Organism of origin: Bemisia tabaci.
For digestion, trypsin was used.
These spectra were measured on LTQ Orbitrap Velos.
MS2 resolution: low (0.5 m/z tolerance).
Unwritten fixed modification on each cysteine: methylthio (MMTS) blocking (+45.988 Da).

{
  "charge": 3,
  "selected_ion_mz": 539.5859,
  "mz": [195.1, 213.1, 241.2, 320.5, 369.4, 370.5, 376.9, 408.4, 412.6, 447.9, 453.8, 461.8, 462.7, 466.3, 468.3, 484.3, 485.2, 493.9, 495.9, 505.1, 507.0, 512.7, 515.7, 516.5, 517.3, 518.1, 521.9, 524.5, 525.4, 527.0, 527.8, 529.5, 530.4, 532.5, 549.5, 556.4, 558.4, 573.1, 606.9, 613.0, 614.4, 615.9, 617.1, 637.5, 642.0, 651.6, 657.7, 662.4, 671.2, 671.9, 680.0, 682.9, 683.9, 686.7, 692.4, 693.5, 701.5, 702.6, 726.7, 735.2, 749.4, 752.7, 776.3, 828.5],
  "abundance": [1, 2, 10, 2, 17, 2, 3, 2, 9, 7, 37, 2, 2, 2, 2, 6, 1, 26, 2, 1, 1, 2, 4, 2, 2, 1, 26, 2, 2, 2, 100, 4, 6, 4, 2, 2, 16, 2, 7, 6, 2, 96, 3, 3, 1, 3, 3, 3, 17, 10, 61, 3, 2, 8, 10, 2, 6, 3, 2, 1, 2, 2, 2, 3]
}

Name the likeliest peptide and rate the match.
EEQDEYALNSYKK
P(correct): 99%
Close rivals: none in contention

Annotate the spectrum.
b2-H2O = 241.2; y6++ = 376.9; y7++ = 412.6; y11+++ = 453.8; y8++ = 493.9; y9++ = 558.4; y10++ = 615.9; b11++ = 671.9; y11++ = 680.0

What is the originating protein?
Acetyl-CoA acetyltransferase, mitochondrial (BEMITA_LOCUS9651, A0A9P0G5I0), residues 187 to 199.